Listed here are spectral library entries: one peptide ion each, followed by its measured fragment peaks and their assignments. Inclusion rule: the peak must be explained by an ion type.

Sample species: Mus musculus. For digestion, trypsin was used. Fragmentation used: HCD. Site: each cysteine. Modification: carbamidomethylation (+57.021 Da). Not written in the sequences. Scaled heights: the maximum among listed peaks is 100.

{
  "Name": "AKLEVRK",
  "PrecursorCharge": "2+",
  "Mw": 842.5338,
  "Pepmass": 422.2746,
  "ions": [[101.108, 1.2, "imm(K)"], [129.102, 100.0, "y1-H2O"], [130.086, 7.2, "y1-NH3"], [147.113, 3.7, "y1"], [183.113, 3.9, "b2-NH3"], [200.139, 8.7, "b2"], [243.135, 1.4, "internal LE"], [286.187, 1.2, "y2-NH3"], [295.213, 2.8, "b3-H2O"], [313.224, 2.5, "b3"], [322.708, 1.4, "y5++"], [378.242, 1.1, "y6-NH3++"], [385.255, 1.3, "y3-NH3"], [386.755, 5.5, "y6++"], [402.282, 14.0, "y3"], [498.303, 1.2, "internal LEVR"], [531.325, 14.3, "y4"], [627.382, 2.6, "y5-NH3"], [644.409, 40.9, "y5"]]
}
Certainty: fairly high

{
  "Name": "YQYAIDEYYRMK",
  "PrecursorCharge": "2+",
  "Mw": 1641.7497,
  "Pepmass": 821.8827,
  "ions": [[102.056, 8.2, "imm(E)"], [129.102, 11.7, "y1-H2O"], [130.086, 23.0, "y1-NH3"], [136.076, 100.0, "imm(Y)"], [147.113, 33.1, "y1"], [275.102, 8.2, "b2-NH3"], [292.129, 45.1, "b2"], [509.202, 6.3, "b4-NH3"], [683.308, 6.4, "b10++"], [760.381, 14.0, "y5"], [889.421, 26.7, "y6"], [1004.447, 32.6, "y7"], [1117.536, 10.5, "y8"], [1188.563, 10.6, "y9"], [1351.635, 40.8, "y10"]]
}
Certainty: high

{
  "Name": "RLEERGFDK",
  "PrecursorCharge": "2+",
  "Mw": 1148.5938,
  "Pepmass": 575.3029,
  "ions": [[112.087, 5.2, "imm(R-NH3)"], [120.081, 20.8, "imm(F)"], [129.102, 27.6, "y1-H2O"], [130.086, 15.7, "y1-NH3"], [147.113, 16.1, "y1"], [262.140, 6.0, "y2"], [342.693, 7.3, "b5++"], [362.690, 3.9, "b6-NH3++"], [371.204, 4.0, "b6++"], [399.235, 12.6, "b3"], [444.738, 7.6, "b7++"], [466.229, 3.6, "y4"], [493.738, 19.8, "b8-NH3++"], [502.252, 100.0, "b8++"], [528.279, 6.6, "b4"], [566.299, 12.9, "prec-H2O++"], [566.791, 35.0, "prec-NH3++"], [622.331, 3.0, "y5"], [667.353, 3.3, "b5-NH3"], [724.374, 10.4, "b6-NH3"], [751.373, 5.3, "y6"], [871.439, 3.7, "b7-NH3"], [880.416, 3.3, "y7"], [986.469, 5.0, "b8-NH3"], [993.500, 4.7, "y8"]]
}
Certainty: high

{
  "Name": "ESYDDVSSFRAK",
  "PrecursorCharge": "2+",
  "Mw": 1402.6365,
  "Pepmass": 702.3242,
  "ions": [[102.055, 9.0, "a1"], [120.081, 17.0, "imm(F)"], [129.102, 73.3, "y1-H2O"], [130.086, 34.3, "y1-NH3"], [136.076, 100.0, "imm(Y)"], [147.113, 36.5, "y1"], [189.086, 7.4, "a2"], [199.071, 10.0, "b2-H2O"], [201.123, 19.3, "y2-NH3"], [217.082, 9.7, "b2"], [348.195, 5.4, "y6++"], [362.133, 5.8, "b3-H2O"], [366.130, 5.4, "internal SYD"], [374.251, 5.1, "y3"], [394.124, 18.0, "internal YDD"], [477.161, 5.9, "b4-H2O"], [521.320, 5.5, "y4"], [608.351, 8.7, "y5"], [695.382, 66.7, "y6"], [794.449, 18.3, "y7"], [909.476, 25.5, "y8"], [1024.502, 22.1, "y9"]]
}
Certainty: high